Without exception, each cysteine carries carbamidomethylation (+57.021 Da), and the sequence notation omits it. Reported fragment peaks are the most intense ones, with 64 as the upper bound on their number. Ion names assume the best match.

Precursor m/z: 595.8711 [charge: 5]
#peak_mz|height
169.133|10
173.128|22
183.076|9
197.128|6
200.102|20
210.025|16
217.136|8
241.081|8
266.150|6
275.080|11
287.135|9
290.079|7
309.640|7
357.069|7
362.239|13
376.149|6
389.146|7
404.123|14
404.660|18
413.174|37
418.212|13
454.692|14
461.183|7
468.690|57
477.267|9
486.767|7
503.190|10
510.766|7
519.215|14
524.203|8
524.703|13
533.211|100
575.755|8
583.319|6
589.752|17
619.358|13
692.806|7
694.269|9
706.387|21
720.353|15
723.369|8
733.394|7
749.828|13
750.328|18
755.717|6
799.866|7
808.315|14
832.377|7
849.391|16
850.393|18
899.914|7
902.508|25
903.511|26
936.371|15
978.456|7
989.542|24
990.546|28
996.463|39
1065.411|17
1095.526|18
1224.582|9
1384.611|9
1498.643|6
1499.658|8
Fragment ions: 275.08 -> int(NC), 290.08 -> int(CE), 362.24 -> y3, 376.15 -> b8++, 389.15 -> int(CEV), 404.12 -> int(NCE), 404.66 -> b9++, 468.69 -> b10++, 477.27 -> y4, 503.19 -> int(VNCE), 524.20 -> b11-H2O++, 524.70 -> b11-NH3++, 533.21 -> b11++, 589.75 -> b12++, 692.81 -> y11++, 694.27 -> b7, 720.35 -> y6, 749.83 -> y12++, 750.33 -> y12++ isotope, 808.32 -> b9, 832.38 -> y7-NH3, 849.39 -> y7, 936.37 -> b10, 978.46 -> y8-H2O, 996.46 -> y8, 1065.41 -> b11, 1095.53 -> y9, 1224.58 -> y10, 1384.61 -> y11, 1498.64 -> y12, 1499.66 -> y12 isotope
Putative peptide: GSHSHGMGGQEIVTVNCEVFENEN[+0.9840]SKK
Assignment confidence: 98%
Modifications: deamidation on N24
Formula: C122H191N37O46S2
Calculated mass: 2974.3185 Da
Precursor error: +0.2 ppm
Bond coverage: 15 of 26
Protein: Fetuin B (fetub, A0A1S3KK24)
Residues: 236-262
Observed mass: 2974.319 Da

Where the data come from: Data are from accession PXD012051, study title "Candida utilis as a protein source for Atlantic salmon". Source species: Salmo salar. Conditions of this sample: material: blood plasma. Cleavage enzyme: trypsin. Spectra were acquired on Q Exactive.